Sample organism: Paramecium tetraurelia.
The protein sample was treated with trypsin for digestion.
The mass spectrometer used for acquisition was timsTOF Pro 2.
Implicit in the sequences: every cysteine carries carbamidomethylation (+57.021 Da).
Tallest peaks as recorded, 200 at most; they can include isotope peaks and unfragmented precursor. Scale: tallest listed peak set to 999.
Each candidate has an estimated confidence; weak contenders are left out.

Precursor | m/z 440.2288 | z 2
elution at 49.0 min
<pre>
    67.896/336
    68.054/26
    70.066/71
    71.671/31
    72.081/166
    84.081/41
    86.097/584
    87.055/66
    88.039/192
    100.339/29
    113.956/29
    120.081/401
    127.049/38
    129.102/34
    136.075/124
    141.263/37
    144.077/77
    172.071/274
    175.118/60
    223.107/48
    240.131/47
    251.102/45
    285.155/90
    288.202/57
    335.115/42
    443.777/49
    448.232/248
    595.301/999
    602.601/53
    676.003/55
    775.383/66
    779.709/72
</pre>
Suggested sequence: NGLFCLR
ID confidence: confident
Formula: C38H62N12O10S
Cleavages seen: 5 of 6
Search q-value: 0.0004
Residues the ladder does not order: N1-G2
Ions assigned: 595.301 is y4, 86.097 is imm L/I, 120.081 is imm F, 172.071 is b2, 448.232 is y3, 285.155 is b3, 144.077 is a2, 87.055 is a1, 175.118 is y1, 288.202 is y2